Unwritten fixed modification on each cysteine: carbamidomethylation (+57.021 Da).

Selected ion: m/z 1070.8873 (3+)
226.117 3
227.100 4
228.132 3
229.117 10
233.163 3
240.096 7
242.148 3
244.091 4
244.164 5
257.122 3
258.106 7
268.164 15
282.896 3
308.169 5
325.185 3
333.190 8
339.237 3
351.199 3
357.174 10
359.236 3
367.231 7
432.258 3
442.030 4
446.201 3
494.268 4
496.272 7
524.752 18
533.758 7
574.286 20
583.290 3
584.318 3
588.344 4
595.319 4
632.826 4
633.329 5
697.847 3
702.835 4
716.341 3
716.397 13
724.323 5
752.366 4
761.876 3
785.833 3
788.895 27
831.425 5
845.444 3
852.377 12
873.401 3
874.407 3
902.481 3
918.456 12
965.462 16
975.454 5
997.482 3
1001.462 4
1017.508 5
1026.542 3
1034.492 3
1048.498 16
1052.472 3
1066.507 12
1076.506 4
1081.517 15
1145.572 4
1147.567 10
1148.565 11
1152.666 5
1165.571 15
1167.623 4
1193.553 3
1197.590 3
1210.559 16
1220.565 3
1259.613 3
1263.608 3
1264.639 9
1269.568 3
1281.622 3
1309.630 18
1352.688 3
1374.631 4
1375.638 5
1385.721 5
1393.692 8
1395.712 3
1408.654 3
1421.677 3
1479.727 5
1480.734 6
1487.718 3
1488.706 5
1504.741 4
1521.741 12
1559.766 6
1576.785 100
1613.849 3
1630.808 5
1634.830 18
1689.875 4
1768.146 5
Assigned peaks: 229.117 = internal-VE | 240.096 = internal-EQ-18 | 242.148 = internal-QI | 244.091 = internal-DQ | 258.106 = internal-EQ | 268.164 = internal-IPG | 308.169 = b3 | 357.174 = internal-VEQ | 359.236 = y3 | 367.231 = internal-PGLV | 494.268 = b5 | 496.272 = internal-PGLVE | 524.752 = b11-18^2+ | 533.758 = b11^2+ | 574.286 = b12-18^2+ | 583.290 = b12^2+ | 588.344 = y5 | 632.826 = b13^2+ | 633.329 = b13^2+ isotope | 716.397 = y6 | 724.323 = b7 | 752.366 = b15-18^2+ | 788.895 = y14^2+ | 831.425 = y7 | 845.444 = y15^2+ | 852.377 = b9 | 918.456 = y8 | 965.462 = b10 | 1048.498 = b11-18 | 1066.507 = b11 | 1081.517 = y9 | 1147.567 = b12-18 | 1148.565 = b12-18 isotope | 1165.571 = b12 | 1210.559 = y10 | 1264.639 = b13 | 1309.630 = y11 | 1393.692 = b14 | 1479.727 = y13 | 1480.734 = y13 isotope | 1521.741 = b15 | 1559.766 = y14-17 | 1576.785 = y14 | 1634.830 = b16 | 1689.875 = y15
Plausible peptides:
1. LGHSVDDGALTVVEQIPGLVEYSDQTQALR [90%]
PTMs: none | Formula: C139H224N38O49 | Theoretical neutral mass: 3209.6204 Da | Bond coverage: 20 of 29 | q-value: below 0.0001 | Neutral mass: 3209.640 Da

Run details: Material from Sparus aurata was analysed. Digested with trypsin. Recorded on Q Exactive.